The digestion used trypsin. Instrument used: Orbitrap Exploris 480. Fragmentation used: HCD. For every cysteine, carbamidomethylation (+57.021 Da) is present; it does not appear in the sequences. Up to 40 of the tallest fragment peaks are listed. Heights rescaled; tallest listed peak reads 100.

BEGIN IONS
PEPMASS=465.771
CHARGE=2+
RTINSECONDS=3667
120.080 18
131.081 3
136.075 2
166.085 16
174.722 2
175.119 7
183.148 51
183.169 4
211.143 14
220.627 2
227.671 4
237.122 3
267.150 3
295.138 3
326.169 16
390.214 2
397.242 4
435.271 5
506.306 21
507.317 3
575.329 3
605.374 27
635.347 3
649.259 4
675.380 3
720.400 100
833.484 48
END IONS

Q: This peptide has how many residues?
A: 8 residues in total.

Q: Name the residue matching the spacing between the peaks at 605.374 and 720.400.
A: Gap of 115.026 observed, consistent with residue mass 115.027 for aspartate (D).

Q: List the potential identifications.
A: PLDVAFLR, 0.99

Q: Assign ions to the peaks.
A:
| m/z | ion |
|---|---|
| 175.119 | y1 |
| 435.271 | y3 |
| 506.306 | y4 |
| 605.374 | y5 |
| 720.400 | y6 |
| 833.484 | y7 |
| 211.143 | b2 |
| 326.169 | b3 |
| 183.148 | a2 |
| 120.080 | F immonium |

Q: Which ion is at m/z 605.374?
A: Peak m/z 605.374 -> y5: the last 5 residues (VAFLR), charge 1+.

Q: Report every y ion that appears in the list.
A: y1, y3, y4, y5, y6 and y7.